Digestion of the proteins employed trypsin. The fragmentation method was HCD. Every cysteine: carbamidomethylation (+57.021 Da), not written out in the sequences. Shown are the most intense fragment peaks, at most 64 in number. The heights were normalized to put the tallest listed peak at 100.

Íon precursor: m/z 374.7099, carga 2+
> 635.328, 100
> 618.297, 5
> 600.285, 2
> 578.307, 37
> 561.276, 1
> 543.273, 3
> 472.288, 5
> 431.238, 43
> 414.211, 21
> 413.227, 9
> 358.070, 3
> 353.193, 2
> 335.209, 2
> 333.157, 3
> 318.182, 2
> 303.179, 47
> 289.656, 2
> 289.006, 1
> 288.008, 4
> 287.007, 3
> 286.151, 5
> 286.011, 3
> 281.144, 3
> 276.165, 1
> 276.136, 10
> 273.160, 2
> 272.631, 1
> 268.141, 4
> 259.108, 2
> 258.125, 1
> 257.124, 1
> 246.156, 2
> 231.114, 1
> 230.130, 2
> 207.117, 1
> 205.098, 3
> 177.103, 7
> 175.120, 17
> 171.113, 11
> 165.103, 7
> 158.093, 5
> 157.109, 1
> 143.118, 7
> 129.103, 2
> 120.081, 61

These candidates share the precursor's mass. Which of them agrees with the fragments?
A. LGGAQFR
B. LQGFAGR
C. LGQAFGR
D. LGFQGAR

D. How many b and y ions does each candidate match? 5 for A, 3 for B, 5 for C and 9 for D.

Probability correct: 0.99
Peaks accounted for: 120.081 -> Imm-F; 143.118 -> a2+; 157.109 -> y1-H2O+; 158.093 -> y1-NH3+; 171.113 -> b2+; 175.120 -> y1+; 177.103 -> internal-GF-CO; 205.098 -> internal-GF; 246.156 -> y2+; 257.124 -> internal-QGA; 276.136 -> internal-FQ; 281.144 -> y5-NH3++; 286.151 -> y3-NH3+; 289.656 -> y5++; 303.179 -> y3+; 318.182 -> b3+; 333.157 -> internal-GFQ; 413.227 -> y4-H2O+; 414.211 -> y4-NH3+; 431.238 -> y4+; 561.276 -> y5-NH3+; 578.307 -> y5+; 618.297 -> y6-NH3+; 635.328 -> y6+